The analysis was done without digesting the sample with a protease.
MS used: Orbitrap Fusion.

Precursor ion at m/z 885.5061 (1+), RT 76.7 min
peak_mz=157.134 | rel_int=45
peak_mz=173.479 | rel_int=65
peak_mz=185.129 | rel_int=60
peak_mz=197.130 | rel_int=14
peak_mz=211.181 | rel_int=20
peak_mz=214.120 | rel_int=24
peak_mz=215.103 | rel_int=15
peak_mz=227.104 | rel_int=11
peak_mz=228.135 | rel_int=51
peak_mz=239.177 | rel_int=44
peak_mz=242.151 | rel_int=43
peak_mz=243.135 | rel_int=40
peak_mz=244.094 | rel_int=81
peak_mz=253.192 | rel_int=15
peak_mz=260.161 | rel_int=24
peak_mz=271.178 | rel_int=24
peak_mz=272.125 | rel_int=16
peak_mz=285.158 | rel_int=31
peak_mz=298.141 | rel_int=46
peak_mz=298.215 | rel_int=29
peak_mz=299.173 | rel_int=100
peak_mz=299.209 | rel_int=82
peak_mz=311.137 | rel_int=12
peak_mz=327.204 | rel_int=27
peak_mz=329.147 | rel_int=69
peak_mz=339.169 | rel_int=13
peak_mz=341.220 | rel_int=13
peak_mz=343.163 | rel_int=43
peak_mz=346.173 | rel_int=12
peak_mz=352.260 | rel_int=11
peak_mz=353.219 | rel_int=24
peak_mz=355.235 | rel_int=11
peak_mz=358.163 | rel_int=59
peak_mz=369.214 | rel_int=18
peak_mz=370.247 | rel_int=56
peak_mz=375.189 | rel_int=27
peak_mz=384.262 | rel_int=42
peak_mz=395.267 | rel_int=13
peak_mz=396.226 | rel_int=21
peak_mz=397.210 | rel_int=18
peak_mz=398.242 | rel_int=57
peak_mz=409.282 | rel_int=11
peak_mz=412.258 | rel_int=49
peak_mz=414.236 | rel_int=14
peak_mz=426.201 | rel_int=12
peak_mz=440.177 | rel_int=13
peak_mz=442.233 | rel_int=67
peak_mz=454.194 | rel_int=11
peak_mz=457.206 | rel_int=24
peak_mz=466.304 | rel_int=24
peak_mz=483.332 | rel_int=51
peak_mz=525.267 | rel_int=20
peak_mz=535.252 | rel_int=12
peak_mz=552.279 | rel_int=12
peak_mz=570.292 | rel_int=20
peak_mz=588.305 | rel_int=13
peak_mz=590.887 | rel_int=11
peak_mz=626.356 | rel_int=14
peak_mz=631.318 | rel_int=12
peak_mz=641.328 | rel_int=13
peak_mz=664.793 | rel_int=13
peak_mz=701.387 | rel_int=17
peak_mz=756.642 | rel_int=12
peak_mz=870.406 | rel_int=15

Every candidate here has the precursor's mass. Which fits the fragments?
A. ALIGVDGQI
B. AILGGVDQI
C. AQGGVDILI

Selected: B, AILGGVDQI. The counts of b and y ions that match are 7 for A, 9 for B and 1 for C.

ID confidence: 98%
Explained peaks: a2 at 157.13 | b2 at 185.13 | y2-H2O at 242.15 | y2 at 260.16 | b3 at 298.22 | b4 at 355.24 | y3 at 375.19 | a5 at 384.26 | b5 at 412.26 | y6-H2O at 570.29 | y6 at 588.31 | b7 at 626.36 | y7 at 701.39